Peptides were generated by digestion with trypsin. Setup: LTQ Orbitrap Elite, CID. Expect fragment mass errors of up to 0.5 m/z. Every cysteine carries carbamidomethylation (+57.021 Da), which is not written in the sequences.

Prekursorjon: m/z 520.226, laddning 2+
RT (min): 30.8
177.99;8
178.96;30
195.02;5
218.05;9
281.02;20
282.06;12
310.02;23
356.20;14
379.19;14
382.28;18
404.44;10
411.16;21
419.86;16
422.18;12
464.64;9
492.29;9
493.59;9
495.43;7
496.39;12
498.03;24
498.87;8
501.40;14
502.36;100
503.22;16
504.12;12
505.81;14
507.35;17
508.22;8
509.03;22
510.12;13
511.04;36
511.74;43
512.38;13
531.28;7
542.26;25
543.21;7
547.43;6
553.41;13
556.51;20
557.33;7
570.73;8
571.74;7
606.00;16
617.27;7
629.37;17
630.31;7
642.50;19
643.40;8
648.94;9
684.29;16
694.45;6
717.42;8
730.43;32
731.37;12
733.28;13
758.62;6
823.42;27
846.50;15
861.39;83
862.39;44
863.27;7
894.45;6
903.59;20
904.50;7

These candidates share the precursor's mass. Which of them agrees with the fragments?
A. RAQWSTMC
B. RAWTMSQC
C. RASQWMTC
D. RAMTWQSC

A
The matched b and y ions number 10 for A, 3 for B, 4 for C and 2 for D.

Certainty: 0.98
Peak annotations:
- 178.96: y1
- 310.02: y2
- 411.16: y3
- 498.03: y4
- 684.29: y5
- 356.20: b3
- 542.26: b4
- 629.37: b5
- 730.43: b6
- 861.39: b7
- 511.04: parent-H2O++
- 498.87: y4 iso1
- 543.21: b4 iso1
- 630.31: b5 iso1
- 731.37: b6 iso1
- 862.39: b7 iso1